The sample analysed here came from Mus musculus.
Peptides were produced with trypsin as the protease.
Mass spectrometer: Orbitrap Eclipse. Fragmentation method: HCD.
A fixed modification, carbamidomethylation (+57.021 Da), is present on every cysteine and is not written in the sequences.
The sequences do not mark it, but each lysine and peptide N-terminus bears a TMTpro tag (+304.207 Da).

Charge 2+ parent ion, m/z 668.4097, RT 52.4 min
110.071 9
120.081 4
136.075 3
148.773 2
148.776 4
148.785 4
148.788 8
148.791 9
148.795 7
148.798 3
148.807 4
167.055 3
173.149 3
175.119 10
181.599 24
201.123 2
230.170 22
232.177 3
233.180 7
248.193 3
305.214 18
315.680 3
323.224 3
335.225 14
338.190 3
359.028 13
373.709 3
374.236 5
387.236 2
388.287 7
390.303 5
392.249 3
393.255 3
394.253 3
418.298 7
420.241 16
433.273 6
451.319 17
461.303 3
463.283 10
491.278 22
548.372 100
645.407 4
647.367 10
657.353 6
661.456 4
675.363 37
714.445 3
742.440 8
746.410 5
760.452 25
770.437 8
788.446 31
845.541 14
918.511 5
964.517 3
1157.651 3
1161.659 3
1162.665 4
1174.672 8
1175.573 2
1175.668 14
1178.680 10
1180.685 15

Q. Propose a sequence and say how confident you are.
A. S(fo)APSIPK
Estimated confidence: 0.85

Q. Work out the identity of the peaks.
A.
548.37	y2
675.36	b4
788.45	b5
760.45	a5
491.28	b2
305.21	cleaved tag
451.32	y1
420.24	b1
845.54	y5
647.37	a4
463.28	a2
770.44	b5-H2O
657.35	b4-H2O
661.46	y3
392.25	a1
201.12	int SI